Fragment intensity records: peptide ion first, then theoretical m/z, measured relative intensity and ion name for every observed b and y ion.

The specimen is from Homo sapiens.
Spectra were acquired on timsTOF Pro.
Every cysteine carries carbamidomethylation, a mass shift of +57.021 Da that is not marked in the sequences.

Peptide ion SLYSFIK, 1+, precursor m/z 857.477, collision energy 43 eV
mz=407.27 | y=1000 | ion=y3;
mz=451.22 | y=543 | ion=b4;
mz=494.30 | y=787 | ion=y4;
mz=598.29 | y=583 | ion=b5;
mz=657.36 | y=728 | ion=y5;
mz=711.37 | y=748 | ion=b6

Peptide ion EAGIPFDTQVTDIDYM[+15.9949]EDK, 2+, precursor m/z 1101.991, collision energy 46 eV
mz=258.11 | y=1000 | ion=b3;
mz=538.22 | y=750 | ion=y4;
mz=816.31 | y=758 | ion=y6;
mz=831.39 | y=557 | ion=b8;
mz=959.45 | y=387 | ion=b9;
mz=1044.42 | y=541 | ion=y8;
mz=1058.52 | y=403 | ion=b10;
mz=1145.47 | y=468 | ion=y9;
mz=1387.67 | y=153 | ion=b13

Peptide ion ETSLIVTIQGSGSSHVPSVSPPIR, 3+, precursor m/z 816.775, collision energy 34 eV
mz=318.13 | y=247 | ion=b3;
mz=426.75 | y=1000 | ion=y8++;
mz=431.21 | y=396 | ion=b4;
mz=482.31 | y=105 | ion=y4;
mz=544.30 | y=545 | ion=b5;
mz=544.81 | y=313 | ion=y10++;
mz=569.34 | y=338 | ion=y5;
mz=643.37 | y=535 | ion=b6;
mz=660.36 | y=349 | ion=y13++;
mz=703.87 | y=316 | ion=y14++;
mz=732.38 | y=909 | ion=y15++;
mz=744.41 | y=334 | ion=b7;
mz=755.44 | y=458 | ion=y7;
mz=796.41 | y=451 | ion=y16++;
mz=798.92 | y=269 | ion=b16++;
mz=852.49 | y=876 | ion=y8;
mz=852.96 | y=535 | ion=y17++;
mz=857.50 | y=244 | ion=b8;
mz=903.48 | y=676 | ion=y18++;
mz=951.56 | y=302 | ion=y9;
mz=953.01 | y=607 | ion=y19++;
mz=1009.56 | y=655 | ion=y20++;
mz=1066.10 | y=404 | ion=y21++;
mz=1088.62 | y=305 | ion=y10;
mz=1109.61 | y=265 | ion=y22++;
mz=1319.71 | y=404 | ion=y13

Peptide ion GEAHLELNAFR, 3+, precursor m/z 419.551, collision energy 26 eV
mz=322.19 | y=456 | ion=y2;
mz=375.20 | y=407 | ion=y6++;
mz=393.22 | y=265 | ion=y3;
mz=395.17 | y=469 | ion=b4;
mz=507.27 | y=1000 | ion=y4;
mz=508.25 | y=257 | ion=b5;
mz=620.35 | y=217 | ion=y5;
mz=637.29 | y=385 | ion=b6;
mz=749.39 | y=279 | ion=y6;
mz=750.38 | y=230 | ion=b7;
mz=862.48 | y=292 | ion=y7

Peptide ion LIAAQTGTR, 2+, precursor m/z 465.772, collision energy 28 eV
mz=298.21 | y=160 | ion=b3;
mz=333.19 | y=120 | ion=y3;
mz=369.25 | y=268 | ion=b4;
mz=434.24 | y=105 | ion=y4;
mz=497.31 | y=196 | ion=b5;
mz=562.29 | y=117 | ion=y5;
mz=633.33 | y=296 | ion=y6;
mz=704.37 | y=1000 | ion=y7;
mz=817.45 | y=131 | ion=y8

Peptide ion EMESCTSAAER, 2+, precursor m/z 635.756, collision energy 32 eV
mz=261.09 | y=935 | ion=b2;
mz=446.24 | y=323 | ion=y4;
mz=533.27 | y=488 | ion=y5;
mz=634.32 | y=518 | ion=y6;
mz=794.35 | y=541 | ion=y7;
mz=881.38 | y=1000 | ion=y8;
mz=896.31 | y=241 | ion=b8;
mz=1010.42 | y=559 | ion=y9

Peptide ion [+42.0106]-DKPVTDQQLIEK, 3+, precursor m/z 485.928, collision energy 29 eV
mz=276.16 | y=439 | ion=y2;
mz=286.14 | y=435 | ion=b2;
mz=389.24 | y=771 | ion=y3;
mz=477.73 | y=646 | ion=b8++;
mz=482.26 | y=516 | ion=b4;
mz=487.76 | y=695 | ion=y8++;
mz=502.32 | y=556 | ion=y4;
mz=534.27 | y=583 | ion=b9++;
mz=590.81 | y=1000 | ion=b10++;
mz=655.34 | y=49 | ion=b11++;
mz=698.34 | y=269 | ion=b6;
mz=826.39 | y=309 | ion=b7;
mz=954.45 | y=529 | ion=b8;
mz=1067.54 | y=659 | ion=b9;
mz=1180.62 | y=94 | ion=b10

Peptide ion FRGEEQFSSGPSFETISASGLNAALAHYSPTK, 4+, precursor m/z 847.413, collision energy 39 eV
mz=345.21 | y=73 | ion=y3;
mz=432.25 | y=482 | ion=y4;
mz=490.24 | y=512 | ion=b4;
mz=491.22 | y=671 | ion=b8++;
mz=563.25 | y=506 | ion=b10++;
mz=619.28 | y=469 | ion=b5;
mz=643.35 | y=567 | ion=y12++;
mz=671.86 | y=841 | ion=y13++;
mz=715.38 | y=640 | ion=y14++;
mz=728.83 | y=976 | ion=b13++;
mz=732.37 | y=177 | ion=y6;
mz=747.34 | y=384 | ion=b6;
mz=750.89 | y=805 | ion=y15++;
mz=793.35 | y=488 | ion=b14++;
mz=794.41 | y=488 | ion=y16++;
mz=803.40 | y=378 | ion=y7;
mz=843.87 | y=616 | ion=b15++;
mz=850.95 | y=774 | ion=y17++;
mz=894.41 | y=640 | ion=b7;
mz=916.49 | y=585 | ion=y8;
mz=943.93 | y=701 | ion=b17++;
mz=966.00 | y=415 | ion=y19++;
mz=981.44 | y=1000 | ion=b8;
mz=987.53 | y=555 | ion=y9;
mz=1051.48 | y=396 | ion=b20++;
mz=1058.56 | y=604 | ion=y10;
mz=1068.47 | y=488 | ion=b9;
mz=1125.50 | y=402 | ion=b10;
mz=1131.57 | y=268 | ion=y22++;
mz=1172.61 | y=335 | ion=y11;
mz=1247.12 | y=378 | ion=y25++;
mz=1285.69 | y=293 | ion=y12;
mz=1342.71 | y=384 | ion=y13;
mz=1396.67 | y=542 | ion=b27++;
mz=1429.74 | y=55 | ion=y14;
mz=1456.65 | y=622 | ion=b13;
mz=1500.78 | y=55 | ion=y15